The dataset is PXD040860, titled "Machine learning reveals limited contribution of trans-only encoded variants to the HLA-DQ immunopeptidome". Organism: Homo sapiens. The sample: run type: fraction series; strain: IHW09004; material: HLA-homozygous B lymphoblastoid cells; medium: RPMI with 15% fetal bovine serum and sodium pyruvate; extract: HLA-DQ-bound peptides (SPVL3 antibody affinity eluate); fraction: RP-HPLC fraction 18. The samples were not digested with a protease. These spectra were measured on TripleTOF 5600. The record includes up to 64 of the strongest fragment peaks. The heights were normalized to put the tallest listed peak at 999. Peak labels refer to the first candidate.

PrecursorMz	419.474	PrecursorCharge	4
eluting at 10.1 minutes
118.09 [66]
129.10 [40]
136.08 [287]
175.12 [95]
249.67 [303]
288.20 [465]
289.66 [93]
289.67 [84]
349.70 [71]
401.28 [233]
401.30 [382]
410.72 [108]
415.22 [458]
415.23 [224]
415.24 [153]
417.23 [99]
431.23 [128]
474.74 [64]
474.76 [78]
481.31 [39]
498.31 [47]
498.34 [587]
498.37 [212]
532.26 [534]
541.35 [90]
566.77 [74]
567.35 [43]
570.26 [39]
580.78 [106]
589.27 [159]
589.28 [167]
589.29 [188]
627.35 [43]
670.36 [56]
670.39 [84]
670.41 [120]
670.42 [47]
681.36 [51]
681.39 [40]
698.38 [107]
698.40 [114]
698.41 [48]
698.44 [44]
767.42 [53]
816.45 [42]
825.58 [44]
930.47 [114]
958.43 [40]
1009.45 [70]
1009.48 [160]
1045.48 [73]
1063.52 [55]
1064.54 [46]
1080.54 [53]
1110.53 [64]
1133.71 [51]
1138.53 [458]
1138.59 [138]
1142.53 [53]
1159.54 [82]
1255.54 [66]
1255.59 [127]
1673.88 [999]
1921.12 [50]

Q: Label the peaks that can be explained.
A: y1+ +R 175.12 | y2+ +I 288.20 | y3+ +I 401.30 | y4+ +P 498.34 | y4++ 249.67 | b6+ 627.35 | b7+ +A 698.40 | b7++ 349.70 | b8++ +Y 431.23 | b9++ +S 474.74 | b10+ +D 1063.52 | b10++ 532.26 | b11++ +N 589.28 | y4-NH3+ 481.31 | b7-NH3+ 681.36 | b9-H2O+ 930.47 | b10-H2O+ 1045.48 | b11-H2O+ 1159.54 | b11-NH3++ 580.78 | a7+ 670.41 | parent-NH3++++ 415.22 | imm(Y) 136.08 | b10+ M+1 1064.54

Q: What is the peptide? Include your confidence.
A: KRGVEGAYSDNPIIR
ID confidence: very high
Could also be: none found

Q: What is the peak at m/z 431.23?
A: m/z 431.23 = b8++; the first 8 residues (KRGVEGAY), charge 2+.

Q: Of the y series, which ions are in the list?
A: y1, y2, y3 and y4.

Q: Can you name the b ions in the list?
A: b6, b7, b8, b9, b10 and b11.

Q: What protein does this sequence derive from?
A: N-acetylglucosamine-1-phosphotransferase subunits alpha/beta (GNPTAB, Q3T906), residues 573 to 587.